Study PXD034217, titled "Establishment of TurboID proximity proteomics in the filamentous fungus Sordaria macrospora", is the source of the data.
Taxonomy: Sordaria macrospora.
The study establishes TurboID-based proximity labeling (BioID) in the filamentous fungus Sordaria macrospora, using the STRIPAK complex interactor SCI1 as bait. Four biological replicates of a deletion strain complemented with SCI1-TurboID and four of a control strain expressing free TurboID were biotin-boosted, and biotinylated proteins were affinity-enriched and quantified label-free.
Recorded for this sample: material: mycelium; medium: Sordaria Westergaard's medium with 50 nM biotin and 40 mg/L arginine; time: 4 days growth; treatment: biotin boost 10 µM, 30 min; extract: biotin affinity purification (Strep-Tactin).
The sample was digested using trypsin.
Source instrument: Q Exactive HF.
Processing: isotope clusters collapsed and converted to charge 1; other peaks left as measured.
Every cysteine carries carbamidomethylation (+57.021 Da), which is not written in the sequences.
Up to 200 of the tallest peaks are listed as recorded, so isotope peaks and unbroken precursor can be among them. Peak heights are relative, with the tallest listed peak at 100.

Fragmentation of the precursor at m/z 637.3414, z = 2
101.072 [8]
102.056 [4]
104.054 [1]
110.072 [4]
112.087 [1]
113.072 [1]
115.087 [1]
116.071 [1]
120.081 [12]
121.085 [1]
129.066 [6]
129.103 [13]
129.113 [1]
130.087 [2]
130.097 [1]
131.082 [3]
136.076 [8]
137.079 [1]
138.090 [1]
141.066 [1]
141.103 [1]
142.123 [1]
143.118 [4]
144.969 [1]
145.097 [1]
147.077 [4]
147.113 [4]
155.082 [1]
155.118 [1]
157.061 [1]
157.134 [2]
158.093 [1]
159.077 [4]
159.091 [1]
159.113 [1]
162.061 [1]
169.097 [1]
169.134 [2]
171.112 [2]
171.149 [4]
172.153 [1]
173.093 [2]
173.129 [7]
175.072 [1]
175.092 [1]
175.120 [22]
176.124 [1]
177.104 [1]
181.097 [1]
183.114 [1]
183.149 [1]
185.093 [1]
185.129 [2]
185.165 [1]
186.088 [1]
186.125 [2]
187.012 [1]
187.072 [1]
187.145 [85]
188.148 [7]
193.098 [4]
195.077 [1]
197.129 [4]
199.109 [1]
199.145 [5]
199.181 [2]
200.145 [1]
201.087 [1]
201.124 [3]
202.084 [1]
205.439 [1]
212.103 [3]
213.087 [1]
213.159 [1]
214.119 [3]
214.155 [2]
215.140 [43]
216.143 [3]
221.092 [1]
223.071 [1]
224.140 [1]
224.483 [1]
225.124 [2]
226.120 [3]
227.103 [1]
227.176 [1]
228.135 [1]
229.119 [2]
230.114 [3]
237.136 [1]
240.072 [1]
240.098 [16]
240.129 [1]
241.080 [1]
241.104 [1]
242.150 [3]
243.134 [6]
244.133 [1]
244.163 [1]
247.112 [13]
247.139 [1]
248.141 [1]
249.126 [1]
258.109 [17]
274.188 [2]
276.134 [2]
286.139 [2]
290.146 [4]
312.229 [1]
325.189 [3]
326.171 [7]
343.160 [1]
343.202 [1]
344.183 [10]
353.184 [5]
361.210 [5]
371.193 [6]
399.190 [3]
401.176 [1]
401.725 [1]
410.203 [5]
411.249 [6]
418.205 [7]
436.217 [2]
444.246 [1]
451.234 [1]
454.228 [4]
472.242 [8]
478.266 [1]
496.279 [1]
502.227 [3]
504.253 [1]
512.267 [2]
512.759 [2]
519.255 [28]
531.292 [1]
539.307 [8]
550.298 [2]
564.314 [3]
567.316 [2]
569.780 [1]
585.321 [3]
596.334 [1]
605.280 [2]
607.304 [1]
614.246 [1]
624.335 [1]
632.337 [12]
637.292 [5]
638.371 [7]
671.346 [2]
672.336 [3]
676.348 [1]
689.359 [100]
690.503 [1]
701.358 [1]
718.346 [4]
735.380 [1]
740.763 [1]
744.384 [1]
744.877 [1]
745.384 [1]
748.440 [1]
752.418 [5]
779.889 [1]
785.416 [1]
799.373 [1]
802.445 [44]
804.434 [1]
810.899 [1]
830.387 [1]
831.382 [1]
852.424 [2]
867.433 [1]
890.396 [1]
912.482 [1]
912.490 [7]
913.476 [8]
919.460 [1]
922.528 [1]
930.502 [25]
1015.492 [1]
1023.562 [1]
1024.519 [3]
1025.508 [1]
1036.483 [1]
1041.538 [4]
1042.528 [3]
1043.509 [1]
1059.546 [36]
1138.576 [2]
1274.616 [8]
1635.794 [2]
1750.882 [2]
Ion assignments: 689.359 (y6), 187.145 (a2), 802.445 (y7), 215.140 (b2), 1059.546 (y9), 519.255 (y4), 930.502 (y8), 175.120 (y1), 258.109 (int(EQ)), 240.098 (int(EQ-H2O)), 632.337 (y5), 344.183 (b3), 913.476 (y8-NH3), 101.072 (Q immonium), 472.242 (b4), 326.171 (b3-H2O), 418.205 (y3), 912.490 (y8-H2O), 188.148 (a2 isotope), 371.193 (int(LEQ)), 243.134 (int(LE)), 353.184 (int(LEQ-H2O)), 102.056 (E immonium), 454.228 (b4-H2O), 143.118 (int(LG-CO)), 290.146 (y2), 197.129 (b2-H2O), 1041.538 (y9-H2O), 242.150 (int(QL)), 230.114 (int(TQ)), 325.189 (int(LTQ-H2O)), 216.143 (b2 isotope), 1042.528 (y9-NH3), 672.336 (y6-NH3), 585.321 (b5), 502.227 (y4-NH3), 212.103 (int(TQ-H2O)), 214.155 (int(QL-CO)), 171.112 (int(LG)), 225.124 (int(LE-H2O)), 671.346 (y6-H2O), 567.316 (b5-H2O), 176.124 (y1 isotope), 624.335 (b6-H2O), 158.093 (y1-NH3), 343.202 (int(LTQ)), 401.176 (y3-NH3), 401.725 (y7^2), 129.113 (R immonium), 112.087 (R-NH3 immonium), 785.416 (y7-NH3), 444.246 (a4), 241.104 (int(EQ-H2O) isotope)
Potential peptides:
* TLEQLGLTQDR, very high, 99%
Modified residues: none
Molecular formula: C53H92N16O20
Explained intensity: 69%
Bonds covered: 9 of 10
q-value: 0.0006
Precursor neutral mass: 1272.668 Da
Residues whose order the peaks leave open: T1-L2